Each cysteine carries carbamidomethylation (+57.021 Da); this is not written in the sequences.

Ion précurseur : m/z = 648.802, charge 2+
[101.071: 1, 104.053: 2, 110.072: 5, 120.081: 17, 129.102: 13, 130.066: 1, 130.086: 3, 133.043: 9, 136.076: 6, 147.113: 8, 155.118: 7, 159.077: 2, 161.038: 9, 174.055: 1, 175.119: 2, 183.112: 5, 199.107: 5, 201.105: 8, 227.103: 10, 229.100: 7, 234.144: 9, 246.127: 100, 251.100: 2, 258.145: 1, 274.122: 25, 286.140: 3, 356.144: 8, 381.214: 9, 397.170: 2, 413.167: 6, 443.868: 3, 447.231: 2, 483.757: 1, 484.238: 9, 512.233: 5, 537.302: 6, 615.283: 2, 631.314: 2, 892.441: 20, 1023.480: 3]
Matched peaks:
147.11 y1
234.14 y2
381.21 y3
537.30 y5
892.44 y8
1023.48 y9
274.12 b2
129.10 y1-H2O
130.09 y1-NH3
133.04 a1
246.13 a2
199.11 PE-CO internal
201.11 MP-CO internal
227.10 PE internal
229.10 MP internal
286.14 EGV internal
356.14 PEE internal
413.17 PEEG internal
512.23 PEEGV internal
104.05 imm(M)
120.08 imm(F)
Peptide: CIMPEEGVFSK
How sure: near certain, 99%
Other possibilities: none in contention
Modifications: only the fixed ones
Formula: C56H89N13O18S2
Calculated monoisotopic mass: 1295.5890 Da
Matched intensity: 81%
From protein: MOSC domain protein (FUT82_13405, A0A0B7GUE3)
Neutral mass: 1295.589 Da
Residues the ladder does not order: C1-I2, P4-E6, G7-V8

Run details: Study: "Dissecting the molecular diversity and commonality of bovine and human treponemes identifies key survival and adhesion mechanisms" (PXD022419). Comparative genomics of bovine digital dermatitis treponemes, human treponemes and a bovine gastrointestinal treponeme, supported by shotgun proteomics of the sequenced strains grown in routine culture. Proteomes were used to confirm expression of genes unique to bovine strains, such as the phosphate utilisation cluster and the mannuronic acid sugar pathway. Cleavage enzyme: trypsin. Instrument: Q Exactive.